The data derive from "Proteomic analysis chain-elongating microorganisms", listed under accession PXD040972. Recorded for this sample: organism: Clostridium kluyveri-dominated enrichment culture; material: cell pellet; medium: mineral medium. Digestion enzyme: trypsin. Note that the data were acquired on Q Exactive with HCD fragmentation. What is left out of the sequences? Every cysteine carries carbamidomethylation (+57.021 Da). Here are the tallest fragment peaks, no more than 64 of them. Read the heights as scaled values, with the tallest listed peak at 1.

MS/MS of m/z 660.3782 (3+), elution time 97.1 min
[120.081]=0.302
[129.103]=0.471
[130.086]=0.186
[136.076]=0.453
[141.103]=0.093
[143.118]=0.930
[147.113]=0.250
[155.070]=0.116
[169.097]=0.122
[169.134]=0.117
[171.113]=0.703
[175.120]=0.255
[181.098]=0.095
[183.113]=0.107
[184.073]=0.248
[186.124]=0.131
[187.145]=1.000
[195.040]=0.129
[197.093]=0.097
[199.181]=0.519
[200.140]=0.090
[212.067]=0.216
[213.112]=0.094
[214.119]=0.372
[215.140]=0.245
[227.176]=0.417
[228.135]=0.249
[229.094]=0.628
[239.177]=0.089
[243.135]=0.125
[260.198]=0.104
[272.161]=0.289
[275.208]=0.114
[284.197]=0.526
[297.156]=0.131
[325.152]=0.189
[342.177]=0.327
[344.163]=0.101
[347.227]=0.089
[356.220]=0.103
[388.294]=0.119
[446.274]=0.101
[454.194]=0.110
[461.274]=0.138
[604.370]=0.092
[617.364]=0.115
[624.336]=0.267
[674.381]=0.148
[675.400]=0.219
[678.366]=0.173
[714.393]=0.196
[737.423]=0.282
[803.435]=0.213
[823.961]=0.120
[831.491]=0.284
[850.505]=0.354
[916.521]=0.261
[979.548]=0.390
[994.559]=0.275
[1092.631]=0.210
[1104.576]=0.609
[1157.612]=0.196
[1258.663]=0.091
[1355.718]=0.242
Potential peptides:
1) AVLIINPTYYGVATDIKK (prob. 99%)
PTMs: none; Calculated mass: 1978.1139 Da; Precursor error: -0.6 ppm; Cleavages seen: 12 of 17; Neutral mass: 1978.113 Da
Assigned peaks: y1-H2O = 129.103, y1-NH3 = 130.086, imm(Y) = 136.076, a2 = 143.118, y1 = 147.113, b2 = 171.113, int(GVA) = 228.135, int(VAT) = 272.161, y2 = 275.208, b3 = 284.197, y3 = 388.294, y5 = 604.370, y6 = 675.400, y12^2 = 678.366, y8 = 831.491, y9 = 994.559, y10 = 1157.612, y11 = 1258.663, y12 = 1355.718